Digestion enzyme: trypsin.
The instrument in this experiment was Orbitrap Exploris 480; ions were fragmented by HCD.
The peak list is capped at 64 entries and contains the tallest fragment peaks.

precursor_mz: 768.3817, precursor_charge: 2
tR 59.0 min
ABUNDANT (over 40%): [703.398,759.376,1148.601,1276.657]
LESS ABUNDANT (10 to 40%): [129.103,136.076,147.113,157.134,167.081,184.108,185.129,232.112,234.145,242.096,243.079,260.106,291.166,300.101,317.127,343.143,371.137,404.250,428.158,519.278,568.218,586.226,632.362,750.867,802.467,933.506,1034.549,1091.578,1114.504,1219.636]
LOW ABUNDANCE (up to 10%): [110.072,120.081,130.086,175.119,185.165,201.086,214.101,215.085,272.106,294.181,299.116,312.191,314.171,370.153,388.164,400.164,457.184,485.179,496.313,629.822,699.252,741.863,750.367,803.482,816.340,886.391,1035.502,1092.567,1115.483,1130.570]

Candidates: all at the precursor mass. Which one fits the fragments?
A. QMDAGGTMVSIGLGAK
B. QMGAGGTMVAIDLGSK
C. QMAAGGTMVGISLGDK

B
For the b and y ions, the match counts are 3 for A, 17 for B and 5 for C.

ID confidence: very strong, 99%
Peaks accounted for: precursor-H2O++ (759.376); y7 (703.398); y14 (1276.657); y12 (1148.601); y5 (519.278); y8 (802.467); a2 (232.112); y4 (404.250); y3 (291.166); y9 (933.506); y11 (1091.578); b3-NH3 (300.101); y6 (632.362); b2 (260.106); b4-NH3 (371.137); int(AI) (185.129); y10 (1034.549); y1-H2O (129.103); int(AI-CO) (157.134); y1 (147.113); b7-NH3 (586.226); b5-NH3 (428.158); b2-NH3 (243.079); y13 (1219.636); b12-H2O (1114.504); b3 (317.127); b2-H2O (242.096); y2 (234.145); b4-H2O (370.153); b10-H2O (886.391); b9-NH3 (816.340); b6-NH3 (485.179); b4 (388.164); y14-H2O++ (629.822); b12-NH3 (1115.483); b3-H2O (299.116); y1-NH3 (130.086)